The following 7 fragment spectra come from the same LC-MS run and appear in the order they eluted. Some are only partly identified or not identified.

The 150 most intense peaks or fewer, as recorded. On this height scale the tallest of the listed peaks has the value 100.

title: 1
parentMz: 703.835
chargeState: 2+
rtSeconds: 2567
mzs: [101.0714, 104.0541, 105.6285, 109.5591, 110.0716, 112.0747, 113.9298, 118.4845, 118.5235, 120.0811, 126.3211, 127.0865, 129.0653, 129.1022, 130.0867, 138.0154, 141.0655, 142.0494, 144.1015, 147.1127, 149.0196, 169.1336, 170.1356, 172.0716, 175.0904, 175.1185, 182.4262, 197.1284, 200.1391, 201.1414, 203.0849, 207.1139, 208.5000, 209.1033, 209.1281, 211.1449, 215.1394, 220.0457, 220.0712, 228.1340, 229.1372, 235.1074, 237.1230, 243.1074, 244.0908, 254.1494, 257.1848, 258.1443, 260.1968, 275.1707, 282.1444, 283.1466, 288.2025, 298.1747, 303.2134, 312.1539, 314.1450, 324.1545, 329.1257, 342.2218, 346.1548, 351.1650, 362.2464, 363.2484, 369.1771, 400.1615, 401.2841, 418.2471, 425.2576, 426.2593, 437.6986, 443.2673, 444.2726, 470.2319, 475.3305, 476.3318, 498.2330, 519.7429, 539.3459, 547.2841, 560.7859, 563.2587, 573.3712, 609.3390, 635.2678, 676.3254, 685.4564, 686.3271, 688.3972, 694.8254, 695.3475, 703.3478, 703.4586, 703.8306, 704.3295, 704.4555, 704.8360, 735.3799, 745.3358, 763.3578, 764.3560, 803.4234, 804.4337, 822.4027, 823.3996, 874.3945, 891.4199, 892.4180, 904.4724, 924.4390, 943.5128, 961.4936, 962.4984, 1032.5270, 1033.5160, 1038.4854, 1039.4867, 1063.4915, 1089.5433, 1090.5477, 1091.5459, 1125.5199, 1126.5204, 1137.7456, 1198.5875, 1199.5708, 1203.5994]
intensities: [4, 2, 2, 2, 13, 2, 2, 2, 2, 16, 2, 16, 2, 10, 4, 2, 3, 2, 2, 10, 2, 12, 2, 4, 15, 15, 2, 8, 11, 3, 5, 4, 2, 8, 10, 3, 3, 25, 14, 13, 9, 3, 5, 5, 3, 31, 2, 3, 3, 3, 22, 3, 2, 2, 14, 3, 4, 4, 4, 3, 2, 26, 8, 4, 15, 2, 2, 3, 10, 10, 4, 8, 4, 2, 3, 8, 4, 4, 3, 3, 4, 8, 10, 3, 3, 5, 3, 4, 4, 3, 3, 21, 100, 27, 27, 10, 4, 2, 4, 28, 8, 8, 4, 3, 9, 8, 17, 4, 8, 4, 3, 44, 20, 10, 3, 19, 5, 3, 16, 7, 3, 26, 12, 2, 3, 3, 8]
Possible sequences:
- AMN(+0.98)GAGTDDATLIR - probable
- AMNGAGTDDATLIR isolated at M+1 - unlikely
The extra dalton could be deamidation or an isotope peak.
Explained intensity: 23%; Cleavages seen: 11 of 13
Peak labels (top candidate): 175.1185 y1 | 288.2025 y2 | 401.2841 y3 | 573.3712 y5 | 688.3972 y6 | 803.4234 y7 | 904.4724 y8 | 961.4936 y9 | 1032.5270 y10 | 1089.5433 y11 | 203.0849 b2 | 175.0904 a2 | 694.8254 precursor-18^2+ | 703.8306 precursor^2+ | 104.0541 Imm-M | 704.3295 precursor^2+ isotope | 704.8360 precursor^2+ 2nd isotope | 804.4337 y7 isotope | 962.4984 y9 isotope | 1090.5477 y11 isotope | 1091.5459 y11 2nd isotope

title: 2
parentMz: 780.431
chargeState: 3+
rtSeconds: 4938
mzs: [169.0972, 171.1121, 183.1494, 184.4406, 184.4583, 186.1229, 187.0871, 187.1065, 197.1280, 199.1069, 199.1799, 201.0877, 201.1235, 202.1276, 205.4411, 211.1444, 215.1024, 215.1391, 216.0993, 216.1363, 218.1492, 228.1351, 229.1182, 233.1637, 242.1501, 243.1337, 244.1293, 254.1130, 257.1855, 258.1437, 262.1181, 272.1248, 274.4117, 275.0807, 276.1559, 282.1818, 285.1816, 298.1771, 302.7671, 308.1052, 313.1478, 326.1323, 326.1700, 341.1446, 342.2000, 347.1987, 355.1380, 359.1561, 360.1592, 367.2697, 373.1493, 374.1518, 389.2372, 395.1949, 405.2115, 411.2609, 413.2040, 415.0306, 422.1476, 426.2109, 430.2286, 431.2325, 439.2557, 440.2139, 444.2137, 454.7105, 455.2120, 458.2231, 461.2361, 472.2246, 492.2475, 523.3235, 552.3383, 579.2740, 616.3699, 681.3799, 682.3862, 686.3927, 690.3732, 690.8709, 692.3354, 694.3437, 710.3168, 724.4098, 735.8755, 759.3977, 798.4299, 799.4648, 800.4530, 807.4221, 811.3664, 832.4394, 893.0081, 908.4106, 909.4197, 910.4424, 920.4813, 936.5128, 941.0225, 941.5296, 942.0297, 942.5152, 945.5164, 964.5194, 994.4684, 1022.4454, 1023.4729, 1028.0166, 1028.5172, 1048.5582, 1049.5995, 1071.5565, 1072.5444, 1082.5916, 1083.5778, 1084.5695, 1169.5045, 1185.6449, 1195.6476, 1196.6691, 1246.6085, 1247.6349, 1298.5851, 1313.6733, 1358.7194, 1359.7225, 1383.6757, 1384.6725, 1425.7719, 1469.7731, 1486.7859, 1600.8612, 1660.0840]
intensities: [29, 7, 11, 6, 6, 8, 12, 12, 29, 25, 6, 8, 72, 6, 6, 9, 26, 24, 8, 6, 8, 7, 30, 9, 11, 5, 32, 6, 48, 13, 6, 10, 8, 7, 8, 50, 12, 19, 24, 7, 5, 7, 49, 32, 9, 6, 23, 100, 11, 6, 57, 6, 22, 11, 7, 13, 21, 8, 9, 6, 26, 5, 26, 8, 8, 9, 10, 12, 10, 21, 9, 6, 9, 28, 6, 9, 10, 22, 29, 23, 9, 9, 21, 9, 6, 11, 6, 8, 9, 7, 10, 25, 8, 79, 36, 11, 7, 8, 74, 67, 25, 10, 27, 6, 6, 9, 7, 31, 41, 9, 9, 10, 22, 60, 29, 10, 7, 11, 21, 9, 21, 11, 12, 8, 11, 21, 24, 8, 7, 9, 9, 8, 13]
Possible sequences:
- SGVDVPALLQYIHLSENIIEK isolated at M+1 - confident
Explained intensity: 31%; Cleavages seen: 13 of 20; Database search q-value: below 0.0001
Peak labels: 276.1559 y2 | 389.2372 y3 | 616.3699 y5 | 832.4394 y7 | 945.5164 y8 | 1082.5916 y9 | 1195.6476 y10 | 1358.7194 y11 | 1486.7859 y12 | 800.4530 y13^2+ | 941.0225 y16^2+ | 244.1293 b3 | 359.1561 b4 | 458.2231 b5 | 258.1437 y2-18 | 1469.7731 y12-17 | 341.1446 b4-18 | 440.2139 b5-18 | 216.1363 a3 | 430.2286 a5 | 272.1248 internal-GVD | 282.1818 internal-PAL | 405.2115 internal-LQY | 523.3235 internal-PALLQ | 360.1592 b4 isotope | 431.2325 a5 isotope | 941.5296 y16^2+ isotope | 942.0297 y16^2+ 2nd isotope | 1359.7225 y11 isotope

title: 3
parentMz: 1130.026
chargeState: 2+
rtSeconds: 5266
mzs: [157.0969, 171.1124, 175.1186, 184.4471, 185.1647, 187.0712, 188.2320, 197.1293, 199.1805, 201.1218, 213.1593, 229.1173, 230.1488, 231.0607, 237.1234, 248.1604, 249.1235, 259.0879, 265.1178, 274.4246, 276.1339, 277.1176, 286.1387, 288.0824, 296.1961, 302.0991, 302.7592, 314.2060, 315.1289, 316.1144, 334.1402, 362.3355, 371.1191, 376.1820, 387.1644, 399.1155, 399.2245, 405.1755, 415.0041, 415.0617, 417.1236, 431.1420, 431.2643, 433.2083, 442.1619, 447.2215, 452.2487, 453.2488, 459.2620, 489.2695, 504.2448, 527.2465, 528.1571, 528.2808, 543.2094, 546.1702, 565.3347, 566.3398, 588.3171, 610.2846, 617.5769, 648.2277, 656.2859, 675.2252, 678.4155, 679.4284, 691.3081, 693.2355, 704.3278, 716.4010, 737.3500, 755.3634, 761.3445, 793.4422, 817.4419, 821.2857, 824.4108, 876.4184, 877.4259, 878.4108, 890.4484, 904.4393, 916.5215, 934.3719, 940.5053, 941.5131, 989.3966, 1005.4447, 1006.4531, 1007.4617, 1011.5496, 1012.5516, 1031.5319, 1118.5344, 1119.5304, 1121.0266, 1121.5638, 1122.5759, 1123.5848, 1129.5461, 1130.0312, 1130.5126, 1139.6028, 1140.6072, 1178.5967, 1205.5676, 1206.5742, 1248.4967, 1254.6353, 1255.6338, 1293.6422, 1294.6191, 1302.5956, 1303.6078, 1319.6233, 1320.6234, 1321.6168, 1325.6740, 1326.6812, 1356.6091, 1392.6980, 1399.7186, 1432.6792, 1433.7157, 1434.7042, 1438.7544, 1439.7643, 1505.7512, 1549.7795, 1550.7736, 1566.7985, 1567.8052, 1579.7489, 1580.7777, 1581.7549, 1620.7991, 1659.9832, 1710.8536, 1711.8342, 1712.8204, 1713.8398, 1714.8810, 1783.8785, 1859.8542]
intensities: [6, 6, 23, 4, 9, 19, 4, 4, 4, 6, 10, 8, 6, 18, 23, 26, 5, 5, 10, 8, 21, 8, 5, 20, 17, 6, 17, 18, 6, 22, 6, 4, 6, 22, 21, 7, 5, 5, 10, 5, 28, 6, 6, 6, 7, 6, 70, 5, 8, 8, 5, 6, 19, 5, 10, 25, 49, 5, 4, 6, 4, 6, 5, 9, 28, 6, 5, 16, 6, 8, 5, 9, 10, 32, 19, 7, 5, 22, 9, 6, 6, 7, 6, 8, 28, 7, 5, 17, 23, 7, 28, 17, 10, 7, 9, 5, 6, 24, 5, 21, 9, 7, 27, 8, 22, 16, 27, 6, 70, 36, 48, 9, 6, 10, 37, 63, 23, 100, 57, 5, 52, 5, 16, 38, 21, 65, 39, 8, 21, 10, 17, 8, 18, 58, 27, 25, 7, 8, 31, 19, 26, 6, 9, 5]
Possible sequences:
- DDGEEFQLADQAFDILGFTK - confident
Explained intensity: 49%; Cleavages seen: 16 of 19; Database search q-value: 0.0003; Cleavage: one end was not made by the enzyme
Peak labels: 248.1604 y2 | 452.2487 y4 | 565.3347 y5 | 678.4155 y6 | 793.4422 y7 | 940.5053 y8 | 1011.5496 y9 | 1139.6028 y10 | 1254.6353 y11 | 1325.6740 y12 | 1438.7544 y13 | 1566.7985 y14 | 231.0607 b2 | 288.0824 b3 | 417.1236 b4 | 546.1702 b5 | 693.2355 b6 | 821.2857 b7 | 934.3719 b8 | 1248.4967 b11 | 230.1488 y2-18 | 1122.5759 y10-17 | 1549.7795 y14-17 | 399.1155 b4-18 | 528.1571 b5-18 | 675.2252 b6-18 | 1121.0266 precursor-18^2+ | 171.1124 internal-LG | 187.0712 internal-GE | 201.1218 internal-DI-28 | 229.1173 internal-DI | 249.1235 internal-FT | 276.1339 internal-FQ | 277.1176 internal-EF | 302.0991 internal-DGE | 315.1289 internal-ADQ | 316.1144 internal-GEE | 334.1402 internal-AFD | 387.1644 internal-EFQ-18 | 399.2245 internal-DILG | 405.1755 internal-EFQ | 431.1420 internal-DGEE | 431.2643 internal-ILGF | 447.2215 internal-AFDI | 489.2695 internal-FDIL | 453.2488 y4 isotope | 566.3398 y5 isotope | 941.5131 y8 isotope | 1012.5516 y9 isotope | 1123.5848 y10-17 isotope | 1140.6072 y10 isotope | 1255.6338 y11 isotope | 1326.6812 y12 isotope | 1439.7643 y13 isotope | 1550.7736 y14-17 isotope | 1567.8052 y14 isotope

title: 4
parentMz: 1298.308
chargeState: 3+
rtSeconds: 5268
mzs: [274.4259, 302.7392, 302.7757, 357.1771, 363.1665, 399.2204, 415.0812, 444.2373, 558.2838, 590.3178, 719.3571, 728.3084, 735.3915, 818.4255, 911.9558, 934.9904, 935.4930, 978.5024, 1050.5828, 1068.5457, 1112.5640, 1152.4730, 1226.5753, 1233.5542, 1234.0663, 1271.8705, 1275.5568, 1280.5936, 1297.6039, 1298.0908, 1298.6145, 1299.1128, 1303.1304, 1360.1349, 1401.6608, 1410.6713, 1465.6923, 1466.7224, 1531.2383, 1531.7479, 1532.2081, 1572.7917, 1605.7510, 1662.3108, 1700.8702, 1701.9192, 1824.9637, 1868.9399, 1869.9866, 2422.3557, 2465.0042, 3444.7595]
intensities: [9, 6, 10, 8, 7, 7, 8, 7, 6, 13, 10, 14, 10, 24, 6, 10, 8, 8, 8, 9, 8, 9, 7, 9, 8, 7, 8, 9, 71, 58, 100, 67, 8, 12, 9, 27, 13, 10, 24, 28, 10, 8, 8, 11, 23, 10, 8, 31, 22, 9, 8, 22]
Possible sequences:
- VALDATNFLQTNYFIN(+0.98)EDHLNGFWHIVESEINK - likely
- VALDATNFLQTN(+0.98)YFINEDHLNGFWHIVESEINK - unlikely
Localization is not certain.
Peak labels (top candidate): 590.3178 y5 | 719.3571 y6 | 818.4255 y7 | 1572.7917 y13 | 911.9558 y15^2+ | 1303.1304 y21^2+ | 1360.1349 y22^2+ | 1410.6713 y23^2+ | 1531.2383 y25^2+ | 399.2204 b4 | 1401.6608 y23-18^2+ | 1465.6923 y24-18^2+ | 357.1771 internal-EIN | 363.1665 internal-TNF | 1531.7479 y25^2+ isotope

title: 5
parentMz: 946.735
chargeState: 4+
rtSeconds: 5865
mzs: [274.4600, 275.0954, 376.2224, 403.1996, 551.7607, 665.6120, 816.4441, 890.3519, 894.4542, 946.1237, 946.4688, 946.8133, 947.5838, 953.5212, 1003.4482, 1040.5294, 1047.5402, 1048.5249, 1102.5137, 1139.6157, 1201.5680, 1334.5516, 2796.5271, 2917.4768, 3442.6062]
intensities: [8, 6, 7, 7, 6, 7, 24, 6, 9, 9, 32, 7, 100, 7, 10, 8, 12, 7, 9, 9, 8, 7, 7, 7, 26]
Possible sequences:
- ADC(+57.02)TKGEQLVVTFAAGYIAGVFC(+57.02)AIVSHPADTVVSK isolated at M+2 - possible
Peak labels: 816.4441 y8 | 1040.5294 y10 | 1139.6157 y11 | 890.3519 b8 | 1003.4482 b9 | 1102.5137 b10 | 551.7607 b10^2+ | 1201.5680 b11

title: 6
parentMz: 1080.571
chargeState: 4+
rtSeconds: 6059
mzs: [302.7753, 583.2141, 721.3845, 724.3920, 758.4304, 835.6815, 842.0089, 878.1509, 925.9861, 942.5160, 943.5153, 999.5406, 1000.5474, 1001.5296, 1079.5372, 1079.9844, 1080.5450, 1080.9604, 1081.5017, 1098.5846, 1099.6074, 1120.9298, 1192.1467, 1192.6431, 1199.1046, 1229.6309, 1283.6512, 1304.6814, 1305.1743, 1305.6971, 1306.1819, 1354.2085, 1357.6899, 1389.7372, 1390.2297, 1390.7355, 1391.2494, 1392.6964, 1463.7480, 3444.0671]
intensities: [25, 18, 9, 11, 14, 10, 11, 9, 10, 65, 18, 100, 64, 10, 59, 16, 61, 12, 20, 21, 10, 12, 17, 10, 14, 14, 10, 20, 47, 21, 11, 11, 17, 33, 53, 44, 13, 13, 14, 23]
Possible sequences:
- LVPLEQTIKGFSAILAGDYDHLPEVAFYMVGPIEEVVEK isolated at M+2 - possible
Peak labels: 942.5160 y8 | 999.5406 y9 | 1098.5846 y10 | 1229.6309 y11 | 1392.6964 y12 | 1304.6814 b24^2+ | 1354.2085 b25^2+ | 1389.7372 b26^2+ | 943.5153 y8 isotope | 1000.5474 y9 isotope | 1305.1743 b24^2+ isotope | 1390.2297 b26^2+ isotope | 1390.7355 b26^2+ 2nd isotope

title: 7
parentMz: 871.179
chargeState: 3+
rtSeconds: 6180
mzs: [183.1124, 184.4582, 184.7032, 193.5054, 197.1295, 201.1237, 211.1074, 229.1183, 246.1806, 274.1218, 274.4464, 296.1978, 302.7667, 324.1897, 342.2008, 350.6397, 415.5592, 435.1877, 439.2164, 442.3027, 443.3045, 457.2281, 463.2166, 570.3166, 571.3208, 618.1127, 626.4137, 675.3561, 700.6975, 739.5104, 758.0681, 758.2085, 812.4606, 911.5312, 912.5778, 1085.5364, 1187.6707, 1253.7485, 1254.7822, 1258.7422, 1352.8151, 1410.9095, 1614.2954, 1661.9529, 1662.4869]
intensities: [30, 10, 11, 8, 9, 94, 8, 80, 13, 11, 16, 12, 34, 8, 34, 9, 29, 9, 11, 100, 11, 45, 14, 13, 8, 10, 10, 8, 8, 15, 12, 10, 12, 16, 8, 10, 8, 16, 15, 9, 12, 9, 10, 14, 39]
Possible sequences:
- EVLDILDLYALVYTHLLAIPVVK isolated at M+1 - probable
Explained intensity: 58%; Cleavages seen: 10 of 22; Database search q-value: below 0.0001
Peak labels: 246.1806 y2 | 442.3027 y4 | 626.4137 y6 | 739.5104 y7 | 1253.7485 y11 | 1352.8151 y12 | 229.1183 b2 | 342.2008 b3 | 457.2281 b4 | 570.3166 b5 | 211.1074 b2-18 | 324.1897 b3-18 | 439.2164 b4-18 | 201.1237 a2 | 197.1295 internal-PV | 296.1978 internal-PVV | 463.2166 internal-DLYA | 443.3045 y4 isotope | 571.3208 b5 isotope

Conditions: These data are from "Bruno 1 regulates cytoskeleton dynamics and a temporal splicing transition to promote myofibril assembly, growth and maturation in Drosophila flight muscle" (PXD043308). In terms of species, the sample is from Drosophila melanogaster. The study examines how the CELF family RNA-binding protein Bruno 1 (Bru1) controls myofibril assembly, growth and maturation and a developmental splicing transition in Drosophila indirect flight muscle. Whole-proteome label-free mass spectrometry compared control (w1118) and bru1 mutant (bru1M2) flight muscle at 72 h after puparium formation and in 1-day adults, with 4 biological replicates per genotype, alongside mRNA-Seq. Conditions of this sample: material: flight muscle. Digestion protease: trypsin. The instrument in this experiment was Q Exactive HF; ions were fragmented by HCD.